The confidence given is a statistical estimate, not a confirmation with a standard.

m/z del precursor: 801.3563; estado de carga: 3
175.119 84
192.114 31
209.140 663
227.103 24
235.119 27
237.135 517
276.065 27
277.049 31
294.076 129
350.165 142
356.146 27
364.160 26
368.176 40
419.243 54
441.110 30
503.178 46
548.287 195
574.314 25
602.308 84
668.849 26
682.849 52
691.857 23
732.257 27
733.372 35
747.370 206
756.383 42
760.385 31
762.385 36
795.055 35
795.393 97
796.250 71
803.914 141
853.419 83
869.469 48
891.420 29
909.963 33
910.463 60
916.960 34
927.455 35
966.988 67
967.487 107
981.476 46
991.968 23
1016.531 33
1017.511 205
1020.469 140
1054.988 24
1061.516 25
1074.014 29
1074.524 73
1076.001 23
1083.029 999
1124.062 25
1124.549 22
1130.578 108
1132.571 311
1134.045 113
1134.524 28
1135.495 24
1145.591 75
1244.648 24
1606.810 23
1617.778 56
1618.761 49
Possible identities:
- RQMSVPGIFNPHEIPEEM[Oxidation]C[Carbamidomethyl]D [high]
Mods: oxidation on M18 and carbamidomethylation on C19
Calculated mass: 2401.0501 Da
Precursor error: -1.3 ppm
Matched intensity: 20%
Bonds covered: 11 of 19
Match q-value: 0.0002
Protein match: Exportin-1 (XPO1, O14980)
Protein positions: 1052-1071
Neutral mass: 2401.047 Da
Order not shown by the fragments: R1-V5, P6-G7, P11-H12, P15-E16, C19-D20
Fragment ions:
276.065 → y2-H2O
294.076 → y2
441.110 → y3
574.314 → a5
602.308 → b5
682.849 → b12^2
747.370 → b13^2
756.383 → b7
795.393 → b14-NH3^2
796.250 → y6
803.914 → b14^2
869.469 → b8
916.960 → b16^2
981.476 → b17^2
1016.531 → b9
1130.578 → b10
1606.810 → b14

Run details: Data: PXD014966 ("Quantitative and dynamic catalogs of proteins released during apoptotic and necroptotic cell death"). The sample is from Homo sapiens. The study maps proteins released by human myeloid cells undergoing TNF-induced apoptosis or necroptosis using label-free proteomics in time-course experiments. These runs are total proteomes of cells treated with vehicle, a caspase inhibitor, or TNF plus a SMAC mimetic for 1 to 7 hours. Recorded for this sample: time: 7 h; method: label-free. The proteins had been digested by trypsin. Fragmentation used: HCD.